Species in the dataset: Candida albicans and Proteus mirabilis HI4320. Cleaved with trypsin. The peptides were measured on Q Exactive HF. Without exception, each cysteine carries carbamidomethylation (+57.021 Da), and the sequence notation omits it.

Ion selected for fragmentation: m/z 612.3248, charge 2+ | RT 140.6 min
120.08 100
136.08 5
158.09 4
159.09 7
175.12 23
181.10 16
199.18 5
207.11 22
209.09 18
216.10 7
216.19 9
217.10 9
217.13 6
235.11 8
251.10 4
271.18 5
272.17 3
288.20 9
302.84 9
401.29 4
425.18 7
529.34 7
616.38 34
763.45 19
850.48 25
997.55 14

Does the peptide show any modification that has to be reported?
None.

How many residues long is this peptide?
10 amino acid residues.

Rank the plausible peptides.
EPFSFSQLIR 0.99

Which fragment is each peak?
- 175.12: y1
- 288.20: y2
- 401.29: y3
- 529.34: y4
- 616.38: y5
- 763.45: y6
- 850.48: y7
- 997.55: y8
- 158.09: y1-NH3
- 271.18: y2-NH3
- 209.09: b2-H2O
- 207.11: int FS-CO
- 216.10: int SQ
- 217.10: int FS-H2O
- 235.11: int FS
- 120.08: immonium F